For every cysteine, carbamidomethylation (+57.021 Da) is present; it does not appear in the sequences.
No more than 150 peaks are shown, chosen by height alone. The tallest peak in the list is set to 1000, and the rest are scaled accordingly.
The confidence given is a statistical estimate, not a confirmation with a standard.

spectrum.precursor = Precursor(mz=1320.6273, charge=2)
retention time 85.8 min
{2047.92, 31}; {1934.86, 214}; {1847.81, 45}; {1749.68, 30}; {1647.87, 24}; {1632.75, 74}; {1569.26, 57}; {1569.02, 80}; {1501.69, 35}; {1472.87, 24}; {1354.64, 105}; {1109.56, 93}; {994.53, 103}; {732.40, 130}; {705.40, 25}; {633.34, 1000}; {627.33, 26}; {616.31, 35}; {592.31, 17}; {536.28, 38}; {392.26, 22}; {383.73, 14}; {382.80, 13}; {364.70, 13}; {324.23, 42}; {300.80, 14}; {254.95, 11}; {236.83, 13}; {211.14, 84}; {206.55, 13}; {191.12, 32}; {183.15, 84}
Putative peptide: AFYPLLSTDMFNMDYVVPPTYR (confidence 0.90)
Molecular formula: C124H178N26O34S2
Monoisotopic mass: 2639.2440 Da
Precursor error: -1.5 ppm
Backbone bonds with an ion: 9 of 21
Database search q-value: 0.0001
Precursor neutral mass: 2639.240 Da
Order not shown by the fragments: A1-L5, S7-D9, M10-F11, N12-M13, Y15-V16, P19-R22
Labelled peaks: 183.15 is PL-CO internal, 191.12 is a2, 211.14 is PL internal, 324.23 is PLL internal, 536.28 is y4, 592.31 is b5, 616.31 is y5-NH3, 627.33 is PLLSTD internal, 633.34 is y5, 705.40 is b6, 732.40 is y6, 994.53 is y8, 1109.56 is y9, 1354.64 is y11, 1632.75 is y13

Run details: Source species: Schistosoma mansoni. Protein cleavage by trypsin.